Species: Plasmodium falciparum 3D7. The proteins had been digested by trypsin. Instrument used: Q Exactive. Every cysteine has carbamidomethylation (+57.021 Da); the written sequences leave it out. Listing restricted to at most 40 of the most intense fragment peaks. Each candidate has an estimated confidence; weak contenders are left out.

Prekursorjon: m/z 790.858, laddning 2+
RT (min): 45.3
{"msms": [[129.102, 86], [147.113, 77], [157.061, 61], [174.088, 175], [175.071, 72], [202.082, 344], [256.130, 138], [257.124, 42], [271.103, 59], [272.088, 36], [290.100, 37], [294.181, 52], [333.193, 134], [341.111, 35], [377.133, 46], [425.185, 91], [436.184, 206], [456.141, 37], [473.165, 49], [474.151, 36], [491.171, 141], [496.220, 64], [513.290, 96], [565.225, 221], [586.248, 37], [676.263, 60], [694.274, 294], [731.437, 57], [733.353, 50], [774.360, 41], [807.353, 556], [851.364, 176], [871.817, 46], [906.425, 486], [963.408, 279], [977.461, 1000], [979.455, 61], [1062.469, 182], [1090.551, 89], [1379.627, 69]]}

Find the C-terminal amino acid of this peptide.
Lysine, K.

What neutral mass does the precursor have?
1579.701 Da, where the mass equals 2 times (m/z − 1.00728).

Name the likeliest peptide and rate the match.
* NSSSDIAVLEECEK, 0.99

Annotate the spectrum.
147.113 [y1], 436.184 [y3], 565.225 [y4], 694.274 [y5], 807.353 [y6], 906.425 [y7], 977.461 [y8], 1090.551 [y9], 1379.627 [y12], 202.082 [b2], 491.171 [b5], 774.360 [b8], 129.102 [y1-H2O], 676.263 [y5-H2O], 271.103 [b3-H2O], 272.088 [b3-NH3], 473.165 [b5-H2O], 474.151 [b5-NH3], 586.248 [b6-H2O], 174.088 [a2], 157.061 [internal SS-H2O], 175.071 [internal SS], 290.100 [internal SSD], 377.133 [internal SSSD]

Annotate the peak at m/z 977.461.
m/z 977.461 is due to y8, that is, the last 8 residues (AVLEECEK), charge 1+.